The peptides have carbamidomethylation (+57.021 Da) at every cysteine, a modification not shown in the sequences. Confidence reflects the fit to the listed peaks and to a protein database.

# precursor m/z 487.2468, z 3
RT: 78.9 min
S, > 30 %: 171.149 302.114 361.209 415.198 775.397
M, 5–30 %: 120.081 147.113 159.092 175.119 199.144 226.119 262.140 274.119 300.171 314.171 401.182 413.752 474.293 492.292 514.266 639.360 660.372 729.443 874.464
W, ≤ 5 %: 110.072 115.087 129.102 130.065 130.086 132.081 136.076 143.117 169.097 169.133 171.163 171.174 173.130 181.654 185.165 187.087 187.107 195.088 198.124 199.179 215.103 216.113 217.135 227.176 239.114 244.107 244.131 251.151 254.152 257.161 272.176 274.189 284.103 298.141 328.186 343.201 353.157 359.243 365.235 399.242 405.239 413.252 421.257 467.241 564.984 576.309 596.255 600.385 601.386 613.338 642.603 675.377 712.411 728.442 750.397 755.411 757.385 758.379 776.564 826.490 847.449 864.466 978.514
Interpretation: GWTHNPQFAFVR (strong, 90%)
Mods: none; Chemical formula: C69H94N20O16; Share of listed intensity explained: 10%; Cleavages seen: 8 of 11; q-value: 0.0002; Protein match: Conserved protein (Rv3207c, O05859); Location: 139-150
Ion assignments:
Imm-H 110.07
Imm-F 120.08
Imm-W 159.09
y1 175.12
a2 216.11
b2 244.11
y2-NH3 257.16
y2 274.19
y3 421.26
y4 492.29
b5 596.26
y5 639.36
y6-NH3 750.40
y7-NH3 847.45
y7 864.47
y8 978.51
Likely interfering peptide: VVDWLVDK, 2+, precursor 487.27. Ions: y1 147.11, b2 199.14, y2 262.14, b3 314.17, y3 361.21, y4 474.29, b5 613.34, y5 660.37, y6 775.40, y7 874.46

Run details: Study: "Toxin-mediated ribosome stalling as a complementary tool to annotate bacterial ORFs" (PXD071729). organism=Mycobacterium tuberculosis H37Rv. Proteolytic enzyme: trypsin. The instrument in this experiment was Orbitrap Eclipse.